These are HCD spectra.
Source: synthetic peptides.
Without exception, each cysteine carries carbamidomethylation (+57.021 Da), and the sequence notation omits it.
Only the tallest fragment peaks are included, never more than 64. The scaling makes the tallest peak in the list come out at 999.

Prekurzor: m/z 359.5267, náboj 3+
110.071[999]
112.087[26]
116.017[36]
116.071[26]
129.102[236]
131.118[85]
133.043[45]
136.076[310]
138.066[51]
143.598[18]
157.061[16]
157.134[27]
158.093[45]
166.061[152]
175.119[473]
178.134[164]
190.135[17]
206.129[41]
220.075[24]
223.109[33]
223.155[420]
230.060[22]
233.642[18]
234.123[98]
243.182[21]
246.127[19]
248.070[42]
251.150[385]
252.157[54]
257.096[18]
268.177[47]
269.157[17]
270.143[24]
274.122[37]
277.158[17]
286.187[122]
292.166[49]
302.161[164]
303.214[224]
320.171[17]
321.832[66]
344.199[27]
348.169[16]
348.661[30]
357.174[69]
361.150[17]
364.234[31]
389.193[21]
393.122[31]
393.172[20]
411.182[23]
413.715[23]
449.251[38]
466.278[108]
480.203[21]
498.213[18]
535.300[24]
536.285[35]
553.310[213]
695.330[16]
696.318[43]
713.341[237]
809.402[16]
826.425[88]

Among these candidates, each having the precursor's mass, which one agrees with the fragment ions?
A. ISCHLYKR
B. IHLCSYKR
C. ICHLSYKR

(B)
Matched b and y ions stand at 6 for A, 12 for B and 8 for C.

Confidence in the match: confident
Peak labels: 175.119: y_1 +R | 303.214: y_2 +K | 466.278: y_3 +Y | 233.642: y_3^2+ | 553.310: y_4 +S | 277.158: y_4^2+ | 713.341: y_5 +C | 357.174: y_5^2+ | 826.425: y_6 +L | 413.715: y_6^2+ | 321.832: y_7^3+ +H | 251.150: b_2 +IH | 364.234: b_3 +L | 158.093: y_1-17 | 286.187: y_2-17 | 143.598: y_2-17^2+ | 449.251: y_3-17 | 535.300: y_4-18 | 536.285: y_4-17 | 695.330: y_5-18 | 696.318: y_5-17 | 348.169: y_5-18^2+ | 348.661: y_5-17^2+ | 809.402: y_6-17 | 223.155: a_2 | 220.075: internal CS-28 | 230.060: internal CS-18 | 246.127: internal LC-28 | 248.070: internal CS | 274.122: internal LC | 292.166: internal YK | 411.182: internal HLC | 498.213: internal HLCS | 110.071: H immonium | 112.087: R-17 immonium | 133.043: C(cam) immonium | 136.076: Y immonium